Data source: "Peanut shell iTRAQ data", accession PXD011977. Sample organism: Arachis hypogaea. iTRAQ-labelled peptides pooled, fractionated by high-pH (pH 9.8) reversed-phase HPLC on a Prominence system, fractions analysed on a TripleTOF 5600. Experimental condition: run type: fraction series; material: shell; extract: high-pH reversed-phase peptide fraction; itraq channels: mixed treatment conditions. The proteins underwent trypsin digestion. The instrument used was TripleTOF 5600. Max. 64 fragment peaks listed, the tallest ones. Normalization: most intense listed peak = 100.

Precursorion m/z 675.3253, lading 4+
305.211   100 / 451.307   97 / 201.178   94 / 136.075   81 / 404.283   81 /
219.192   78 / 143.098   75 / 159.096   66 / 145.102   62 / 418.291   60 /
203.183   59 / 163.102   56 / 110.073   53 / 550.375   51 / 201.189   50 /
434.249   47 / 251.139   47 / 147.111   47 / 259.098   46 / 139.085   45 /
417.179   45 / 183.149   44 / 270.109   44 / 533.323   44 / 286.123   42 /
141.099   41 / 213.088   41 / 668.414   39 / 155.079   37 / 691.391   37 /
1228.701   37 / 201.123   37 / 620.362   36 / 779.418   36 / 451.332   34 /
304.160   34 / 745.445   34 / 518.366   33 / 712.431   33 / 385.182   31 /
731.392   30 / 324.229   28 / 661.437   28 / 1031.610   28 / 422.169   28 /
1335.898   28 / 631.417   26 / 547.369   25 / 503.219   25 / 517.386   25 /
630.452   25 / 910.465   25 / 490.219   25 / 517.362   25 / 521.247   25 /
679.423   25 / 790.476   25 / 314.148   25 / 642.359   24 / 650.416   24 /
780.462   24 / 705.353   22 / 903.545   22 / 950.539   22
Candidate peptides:
#1 YGSNVPLLLMNSFNTHDDTQK[+304.2054] [0.90]
Modified residues: an iTRAQ 8-plex tag on K21 | Molecular formula: C111[13C]7H184N31[15N]O38S | Calculated monoisotopic mass: 2697.3375 Da | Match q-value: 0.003 | Precursor neutral mass: 2697.272 Da | Stretches of unproven order: Y1-N4, P6-L7, L8-S12, F13-H16, D17-Q20
What each peak is:
H immonium 110.073
Y immonium 136.075
tag ion 305.211
b4 422.169
y1 451.307
b5-H2O 503.219
b5 521.247
y9 2+ 705.353
b7 731.392
y5 910.465